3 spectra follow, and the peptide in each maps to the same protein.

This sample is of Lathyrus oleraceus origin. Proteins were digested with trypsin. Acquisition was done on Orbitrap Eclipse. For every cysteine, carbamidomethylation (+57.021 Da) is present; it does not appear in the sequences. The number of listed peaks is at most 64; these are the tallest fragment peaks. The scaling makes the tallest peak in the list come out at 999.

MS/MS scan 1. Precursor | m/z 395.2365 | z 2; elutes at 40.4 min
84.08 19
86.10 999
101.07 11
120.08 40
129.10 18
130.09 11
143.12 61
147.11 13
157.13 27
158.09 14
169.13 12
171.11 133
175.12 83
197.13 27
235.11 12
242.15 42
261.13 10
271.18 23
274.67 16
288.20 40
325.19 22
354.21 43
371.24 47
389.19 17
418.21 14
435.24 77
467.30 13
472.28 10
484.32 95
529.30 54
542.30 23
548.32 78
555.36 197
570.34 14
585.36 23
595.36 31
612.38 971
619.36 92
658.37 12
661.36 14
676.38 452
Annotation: 175.12 = y1 +R, 288.20 = y2 +L, 435.24 = y3 +M[Oxidation], 548.32 = y4 +L, 274.67 = y4^2, 619.36 = y5 +A, 676.38 = y6 +G, 171.11 = b2 +IG, 242.15 = b3 +A, 158.09 = y1-NH3, 271.18 = y2-NH3, 371.24 = y3-CH4SO, 418.21 = y3-NH3, 484.32 = y4-CH4SO, 555.36 = y5-CH4SO, 612.38 = y6-CH4SO, 143.12 = a2, 261.13 = int. LM[Oxidation], 389.19 = int. GALM[Oxidation], 86.10 = immonium L/I
Top hit: IGALM[Oxidation]LR, 99%

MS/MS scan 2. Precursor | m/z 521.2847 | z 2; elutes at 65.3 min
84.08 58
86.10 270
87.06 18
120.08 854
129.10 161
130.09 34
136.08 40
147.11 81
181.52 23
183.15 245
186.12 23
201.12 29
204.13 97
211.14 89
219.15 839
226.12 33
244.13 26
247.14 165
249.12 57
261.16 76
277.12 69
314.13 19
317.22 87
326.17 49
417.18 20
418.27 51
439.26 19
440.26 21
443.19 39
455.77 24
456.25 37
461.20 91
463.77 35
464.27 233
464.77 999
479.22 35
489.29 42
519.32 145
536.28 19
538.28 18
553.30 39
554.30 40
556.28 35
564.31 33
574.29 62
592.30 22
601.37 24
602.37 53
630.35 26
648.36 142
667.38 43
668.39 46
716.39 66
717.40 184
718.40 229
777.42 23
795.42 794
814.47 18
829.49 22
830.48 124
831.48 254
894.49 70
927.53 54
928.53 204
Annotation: 147.11 = y1 +K, 204.13 = y2 +G, 317.22 = y3 +I, 418.27 = y4 +T, 519.32 = y5 +T, 648.36 = y6 +E, 795.42 = y7 +F, 894.49 = y8 +V, 247.14 = b2 +FV, 129.10 = y1-H2O, 130.09 = y1-NH3, 186.12 = y2-H2O, 201.12 = y4-NH3^2, 630.35 = y6-H2O, 777.42 = y7-H2O, 219.15 = a2, 249.12 = int. FE-CO, 277.12 = int. FE, 479.22 = int. FETT, 84.08 = immonium K-NH3, 86.10 = immonium L/I, 120.08 = immonium F
Top hit: FVFETTIGK, 99%

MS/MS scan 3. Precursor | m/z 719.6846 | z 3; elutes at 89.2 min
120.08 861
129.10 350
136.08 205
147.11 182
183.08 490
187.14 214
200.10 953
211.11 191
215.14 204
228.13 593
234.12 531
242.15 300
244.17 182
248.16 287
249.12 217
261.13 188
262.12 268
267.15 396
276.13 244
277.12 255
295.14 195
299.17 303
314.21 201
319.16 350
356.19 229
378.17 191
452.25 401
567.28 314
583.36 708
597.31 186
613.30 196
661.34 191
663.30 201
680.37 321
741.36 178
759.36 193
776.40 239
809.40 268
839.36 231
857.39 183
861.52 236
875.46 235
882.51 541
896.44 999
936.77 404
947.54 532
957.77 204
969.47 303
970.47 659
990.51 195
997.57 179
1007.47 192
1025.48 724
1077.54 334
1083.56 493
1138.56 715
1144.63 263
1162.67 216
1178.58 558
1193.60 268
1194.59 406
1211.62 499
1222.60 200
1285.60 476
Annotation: 147.11 = y1 +K, 248.16 = y2 +T, 452.25 = y4 +GF, 567.28 = y5 +D, 680.37 = y6 +L, 809.40 = y7 +E, 896.44 = y8 +S, 1025.48 = y9 +E, 1138.56 = y10 +L, 1285.60 = y11 +M[Oxidation], 200.10 = b2 +AQ, 299.17 = b3 +V, 759.36 = b9, 129.10 = y1-H2O, 1007.47 = y9-H2O, 970.47 = y19-H2O^2, 183.08 = b2-NH3, 741.36 = b9-H2O, 120.08 = immonium F
Top hit: AQVSGGSTAIM[Oxidation]LESELDGFTK, 99%

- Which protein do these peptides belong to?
  Uncharacterized protein (KIW84_050406, A0A9D5AC14, Pisum sativum).

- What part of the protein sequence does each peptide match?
  FVFETTIGK (112-120), AQVSGGSTAIMLESELDGFTK (305-325), IGALMLR (398-404).

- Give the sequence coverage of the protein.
  9%, that is 37 of 409 residues.